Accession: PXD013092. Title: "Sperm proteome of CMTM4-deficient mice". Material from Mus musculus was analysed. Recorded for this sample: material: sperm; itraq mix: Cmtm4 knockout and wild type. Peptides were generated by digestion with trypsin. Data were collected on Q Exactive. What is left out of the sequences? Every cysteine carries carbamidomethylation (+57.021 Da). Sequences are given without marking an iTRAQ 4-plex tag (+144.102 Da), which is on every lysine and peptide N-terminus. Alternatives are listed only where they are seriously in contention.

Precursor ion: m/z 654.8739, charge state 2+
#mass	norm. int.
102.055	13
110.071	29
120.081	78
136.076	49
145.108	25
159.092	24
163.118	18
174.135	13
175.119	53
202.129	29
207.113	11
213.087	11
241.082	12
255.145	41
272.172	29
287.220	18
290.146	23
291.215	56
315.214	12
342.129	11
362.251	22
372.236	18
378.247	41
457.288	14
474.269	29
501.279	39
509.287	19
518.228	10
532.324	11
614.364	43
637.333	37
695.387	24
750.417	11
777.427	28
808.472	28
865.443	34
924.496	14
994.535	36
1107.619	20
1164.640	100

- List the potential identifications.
  GLGELYFLPR
ID confidence: 99%
Competing matches: none

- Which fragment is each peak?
  y1 175.119; y2 272.172; y4 532.324; y5 695.387; y6 808.472; y8 994.535; y9 1107.619; b1 202.129; b2 315.214; b3 372.236; b4 501.279; b5 614.364; b6 777.427; b7 924.496; y2-NH3 255.145; a1 174.135; a2 287.220; immonium E 102.055; immonium F 120.081; immonium Y 136.076; cleaved tag 145.108

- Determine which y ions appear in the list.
  y1, y2, y4, y5, y6, y8 and y9.